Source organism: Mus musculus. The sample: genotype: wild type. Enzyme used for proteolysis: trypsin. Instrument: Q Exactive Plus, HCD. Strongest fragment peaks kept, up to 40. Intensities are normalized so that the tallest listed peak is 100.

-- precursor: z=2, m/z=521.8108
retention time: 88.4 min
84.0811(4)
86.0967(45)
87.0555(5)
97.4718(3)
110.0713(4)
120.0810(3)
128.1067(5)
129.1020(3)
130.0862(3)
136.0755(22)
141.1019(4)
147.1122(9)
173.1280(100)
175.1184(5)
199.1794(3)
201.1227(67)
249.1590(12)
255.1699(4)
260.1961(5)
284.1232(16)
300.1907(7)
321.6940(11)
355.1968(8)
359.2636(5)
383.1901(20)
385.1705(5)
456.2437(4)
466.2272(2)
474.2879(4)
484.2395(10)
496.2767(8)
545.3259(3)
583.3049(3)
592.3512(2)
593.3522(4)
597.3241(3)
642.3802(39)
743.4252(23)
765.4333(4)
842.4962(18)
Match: SLVTPADVIK, 0.99
Modifications: none; Precursor error: +0.0 ppm; Share of listed intensity explained: 78%; Bond coverage: 8 of 9; Measured neutral mass: 1041.607 Da
Peaks accounted for:
84.0811(4) "immonium K-NH3"
86.0967(45) "immonium L/I"
87.0555(5) "?"
97.4718(3) "?"
110.0713(4) "?"
120.0810(3) "?"
128.1067(5) "?"
129.1020(3) "y1-H2O"
130.0862(3) "y1-NH3"
136.0755(22) "?"
141.1019(4) "?"
147.1122(9) "y1"
173.1280(100) "a2"
175.1184(5) "?"
199.1794(3) "?"
201.1227(67) "b2"
249.1590(12) "?"
255.1699(4) "?"
260.1961(5) "y2"
284.1232(16) "int. PAD"
300.1907(7) "b3"
321.6940(11) "y6^2+"
355.1968(8) "?"
359.2636(5) "y3"
383.1901(20) "int. PADV"
385.1705(5) "int. TPAD"
456.2437(4) "?"
466.2272(2) "?"
474.2879(4) "y4"
484.2395(10) "?"
496.2767(8) "int. PADVI"
545.3259(3) "y5"
583.3049(3) "?"
592.3512(2) "?"
593.3522(4) "?"
597.3241(3) "?"
642.3802(39) "y6"
743.4252(23) "y7"
765.4333(4) "?"
842.4962(18) "y8"